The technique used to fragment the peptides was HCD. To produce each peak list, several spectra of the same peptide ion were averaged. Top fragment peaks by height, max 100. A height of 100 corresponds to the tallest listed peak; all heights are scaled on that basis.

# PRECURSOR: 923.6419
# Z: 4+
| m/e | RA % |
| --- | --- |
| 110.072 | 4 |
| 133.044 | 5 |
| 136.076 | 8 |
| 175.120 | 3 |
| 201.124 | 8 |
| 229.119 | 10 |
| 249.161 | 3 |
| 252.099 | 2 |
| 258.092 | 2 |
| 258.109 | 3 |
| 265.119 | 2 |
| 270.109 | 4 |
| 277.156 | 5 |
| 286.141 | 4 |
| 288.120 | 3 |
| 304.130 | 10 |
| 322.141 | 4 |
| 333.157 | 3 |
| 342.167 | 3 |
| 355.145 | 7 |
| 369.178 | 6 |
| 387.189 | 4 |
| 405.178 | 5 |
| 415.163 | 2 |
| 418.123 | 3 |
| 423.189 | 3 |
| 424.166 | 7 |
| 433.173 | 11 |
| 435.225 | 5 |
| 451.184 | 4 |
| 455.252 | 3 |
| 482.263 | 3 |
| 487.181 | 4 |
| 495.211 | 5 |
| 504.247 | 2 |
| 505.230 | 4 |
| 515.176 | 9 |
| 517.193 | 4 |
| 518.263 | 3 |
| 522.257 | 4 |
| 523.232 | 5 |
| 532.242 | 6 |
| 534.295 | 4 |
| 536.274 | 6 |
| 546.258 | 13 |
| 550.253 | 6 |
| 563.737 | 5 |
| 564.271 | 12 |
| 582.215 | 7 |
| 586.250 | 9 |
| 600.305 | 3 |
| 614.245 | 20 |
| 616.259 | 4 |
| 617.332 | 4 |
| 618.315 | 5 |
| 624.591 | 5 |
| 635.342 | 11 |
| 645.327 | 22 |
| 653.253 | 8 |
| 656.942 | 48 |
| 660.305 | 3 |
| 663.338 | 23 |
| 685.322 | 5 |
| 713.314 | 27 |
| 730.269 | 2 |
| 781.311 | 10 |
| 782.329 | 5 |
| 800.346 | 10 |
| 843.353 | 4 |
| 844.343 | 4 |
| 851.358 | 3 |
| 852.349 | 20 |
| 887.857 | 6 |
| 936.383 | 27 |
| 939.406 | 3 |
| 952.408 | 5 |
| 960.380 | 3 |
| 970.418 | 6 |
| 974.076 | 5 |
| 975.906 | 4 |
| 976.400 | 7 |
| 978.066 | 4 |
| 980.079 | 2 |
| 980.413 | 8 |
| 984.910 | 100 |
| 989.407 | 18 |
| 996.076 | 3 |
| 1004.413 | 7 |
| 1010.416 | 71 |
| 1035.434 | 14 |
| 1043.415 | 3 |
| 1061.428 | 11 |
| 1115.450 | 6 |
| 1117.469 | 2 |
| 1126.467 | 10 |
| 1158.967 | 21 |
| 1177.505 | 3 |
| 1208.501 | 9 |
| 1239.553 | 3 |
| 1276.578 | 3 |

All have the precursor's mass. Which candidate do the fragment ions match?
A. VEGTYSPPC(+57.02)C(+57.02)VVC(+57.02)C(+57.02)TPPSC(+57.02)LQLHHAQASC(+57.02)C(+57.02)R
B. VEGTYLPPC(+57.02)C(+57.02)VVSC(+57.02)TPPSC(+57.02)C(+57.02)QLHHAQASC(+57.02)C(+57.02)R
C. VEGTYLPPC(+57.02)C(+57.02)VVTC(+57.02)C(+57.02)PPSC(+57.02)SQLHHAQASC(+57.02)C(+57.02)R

(B)

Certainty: very strong
Annotation: 984.910 (y16++), 1010.416 (y25+++), 656.942 (y16+++), 713.314 (internal-PPC(+57.02)C(+57.02)VV), 936.383 (y15++), 663.338 (b6), 645.327 (b6-H2O), 1158.967 (y19++), 852.349 (y7), 614.245 (internal-PPC(+57.02)C(+57.02)V), 989.407 (y8), 1035.434 (y17++), 635.342 (a6), 229.119 (b2), 1126.467 (y9), 304.130 (internal-GTY-H2O), 781.311 (y6), 515.176 (internal-PPC(+57.02)C(+57.02)), 1208.501 (y20++), 136.076 (immonium Y), 201.124 (a2), 653.253 (y5), 976.400 (y16-NH3++), 582.215 (y4), 355.145 (internal-PPC(+57.02)), 887.857 (y14++), 532.242 (b5-H2O), 1115.450 (y18++), 550.253 (b5), 369.178 (b4-H2O), 495.211 (y8++), 624.591 (y15+++), 277.156 (internal-YL), 435.225 (internal-GTYL), 133.044 (immonium C(cam)), 563.737 (y9++), 387.189 (b4), 286.141 (b3), 451.184 (internal-EGTY), 522.257 (a5), 322.141 (internal-GTY), 978.066 (y24+++), 844.343 (y13++), 270.109 (internal-EGT-H2O), 517.193 (internal-PC(+57.02)C(+57.02)V), 975.906 (y16-H2O++), 616.259 (internal-PC(+57.02)C(+57.02)VV), 110.072 (immonium H), 418.123 (internal-PC(+57.02)C(+57.02)), 288.120 (internal-EGT), 1276.578 (b11), 175.120 (y1), 249.161 (internal-YL-CO), 1177.505 (b10), 1239.553 (y10), 258.092 (internal-PC(+57.02)), 730.269 (internal-PPSC(+57.02)C(+57.02)Q), 265.119 (internal-TY)